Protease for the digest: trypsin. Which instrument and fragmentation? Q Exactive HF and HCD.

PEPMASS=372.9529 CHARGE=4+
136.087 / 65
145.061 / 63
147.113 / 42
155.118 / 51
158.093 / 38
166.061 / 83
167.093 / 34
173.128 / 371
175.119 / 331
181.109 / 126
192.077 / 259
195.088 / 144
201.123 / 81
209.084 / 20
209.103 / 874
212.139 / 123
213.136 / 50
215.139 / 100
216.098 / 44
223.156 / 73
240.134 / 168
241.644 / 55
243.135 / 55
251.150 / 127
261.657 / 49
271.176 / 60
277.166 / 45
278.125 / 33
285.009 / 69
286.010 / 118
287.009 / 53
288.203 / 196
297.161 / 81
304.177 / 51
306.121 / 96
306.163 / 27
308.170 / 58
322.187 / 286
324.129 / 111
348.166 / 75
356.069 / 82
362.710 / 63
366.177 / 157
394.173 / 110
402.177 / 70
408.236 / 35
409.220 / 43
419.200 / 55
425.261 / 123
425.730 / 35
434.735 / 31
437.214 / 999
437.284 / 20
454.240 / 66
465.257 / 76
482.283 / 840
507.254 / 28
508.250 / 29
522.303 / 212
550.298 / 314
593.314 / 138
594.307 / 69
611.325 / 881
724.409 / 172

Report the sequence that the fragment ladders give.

Precursor m/z 372.9529, charge 4+, neutral mass 1487.782 Da.

Beginning at water plus a proton (19.018), read the y ions from the C-terminus:
y1 175.119: +156.101 = R
y2 288.203: +113.084 = L/I
y3 425.261: +137.058 = H
y4 482.283: +57.022 = G
y5 611.325: +129.042 = E
y6 724.409: +113.084 = L/I
From the final y ion to the full peptide (MH+): 764.38 = a gap, left open

b series | from N-terminus | start H+ (1.007):
b2 209.103: +208.096 = perhaps A + H (order unknown)
b3 322.187: +113.084 = L/I
b4 437.214: +115.027 = D
b5 550.298: +113.084 = L/I

The complement of y 724.409 lies 215.09 from b 550.298: perhaps N + T, or Q + S (order unknown)

These steps get as far as {208.096}LDL{215.09}LEGHLR, leaving the gaps open. Leu and Ile weigh the same, so both are written L.

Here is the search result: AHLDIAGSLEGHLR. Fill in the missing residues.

208.096 Da is AH, whose residues add up to 208.096.
215.09 Da is AGS, whose residues add up to 215.091.
Calculated mass 1487.784 Da; observed 1487.782 Da.

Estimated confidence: 0.99
Peak assignments:
145.061  int. GS
158.093  y1-NH3
167.093  int. GH-CO
173.128  int. SL-CO
175.119  y1
181.109  a2
195.088  int. GH
201.123  int. SL
209.103  b2
213.136  y3++
215.139  int. LE-CO
216.098  int. AGS
223.156  int. HL-CO
241.644  y4++
243.135  int. LE
251.150  int. HL
271.176  y2-NH3
288.203  y2
297.161  y5-H2O++
304.177  b3-H2O
306.121  int. EGH-H2O
306.163  y5++
308.170  int. GHL
322.187  b3
324.129  int. EGH
362.710  y6++
366.177  int. HLD
408.236  y3-NH3
409.220  a4
419.200  b4-H2O
425.261  y3
425.730  y8-H2O++
434.735  y8++
437.214  b4
465.257  y4-NH3
482.283  y4
522.303  a5
550.298  b5
593.314  y5-H2O
611.325  y5
724.409  y6